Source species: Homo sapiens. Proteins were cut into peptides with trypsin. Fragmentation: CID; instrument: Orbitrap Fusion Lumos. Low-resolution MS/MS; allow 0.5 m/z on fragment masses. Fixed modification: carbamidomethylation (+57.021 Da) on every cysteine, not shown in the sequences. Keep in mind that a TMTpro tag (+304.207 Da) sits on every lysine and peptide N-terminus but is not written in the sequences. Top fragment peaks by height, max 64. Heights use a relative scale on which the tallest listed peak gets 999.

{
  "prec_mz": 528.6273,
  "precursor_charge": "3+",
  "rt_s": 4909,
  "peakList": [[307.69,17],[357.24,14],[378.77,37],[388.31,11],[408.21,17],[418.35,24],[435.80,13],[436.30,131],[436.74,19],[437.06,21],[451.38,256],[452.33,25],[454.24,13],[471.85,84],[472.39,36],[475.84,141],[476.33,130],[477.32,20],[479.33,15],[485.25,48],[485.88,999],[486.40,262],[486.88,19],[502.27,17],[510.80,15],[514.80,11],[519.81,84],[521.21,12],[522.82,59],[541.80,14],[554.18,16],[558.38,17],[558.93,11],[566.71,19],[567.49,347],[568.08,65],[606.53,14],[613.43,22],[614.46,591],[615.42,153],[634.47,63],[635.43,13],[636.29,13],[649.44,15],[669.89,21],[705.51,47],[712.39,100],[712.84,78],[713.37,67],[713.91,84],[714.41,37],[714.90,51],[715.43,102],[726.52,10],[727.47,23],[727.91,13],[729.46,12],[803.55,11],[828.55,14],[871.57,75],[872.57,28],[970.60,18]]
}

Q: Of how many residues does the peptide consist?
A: It contains 8 residues.

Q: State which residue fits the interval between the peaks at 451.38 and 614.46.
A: The two peaks differ by 163.08; this matches tyrosine (Y), residue mass 163.06.

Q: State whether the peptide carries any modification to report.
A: Yes, modified as follows: oxidation on M2.

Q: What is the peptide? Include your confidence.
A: FM(+15.99)NSAVYK
Conf.: probable

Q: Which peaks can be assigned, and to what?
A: 485.88 (b6^2) | 614.46 (y2) | 567.49 (b7^2) | 451.38 (y1) | 615.42 (y2 M+1) | 436.30 (y5^2 or b5^2) | 522.82 (parent-H2O^3)

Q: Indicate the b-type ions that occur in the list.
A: b6 and b7.

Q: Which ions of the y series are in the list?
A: y1 and y2.